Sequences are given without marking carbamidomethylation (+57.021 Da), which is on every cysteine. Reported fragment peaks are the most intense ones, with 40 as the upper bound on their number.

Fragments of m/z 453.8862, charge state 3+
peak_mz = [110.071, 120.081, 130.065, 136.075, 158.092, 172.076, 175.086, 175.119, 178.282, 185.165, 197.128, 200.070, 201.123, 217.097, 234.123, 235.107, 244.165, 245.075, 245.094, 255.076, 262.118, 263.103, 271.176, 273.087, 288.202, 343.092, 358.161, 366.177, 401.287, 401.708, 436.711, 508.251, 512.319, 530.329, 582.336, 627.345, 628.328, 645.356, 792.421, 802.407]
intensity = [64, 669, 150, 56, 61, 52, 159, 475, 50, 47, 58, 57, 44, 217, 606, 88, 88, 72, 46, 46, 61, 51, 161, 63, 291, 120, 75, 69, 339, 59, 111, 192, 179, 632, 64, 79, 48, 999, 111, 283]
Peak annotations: 175.119 = y1; 508.251 = y4; 366.177 = b3; 158.092 = y1-NH3; 201.123 = a2; 110.071 = imm(H); 120.081 = imm(F)
Top candidate: DIHMNQIGFER, 55%
Observed mass: 1358.637 Da

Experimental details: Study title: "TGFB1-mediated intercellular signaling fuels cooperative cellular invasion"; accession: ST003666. Organism: Homo sapiens. enzyme=trypsin. Spectra were recorded on Thermo Orbitrap Fusion Lumos Tribrid using HCD fragmentation.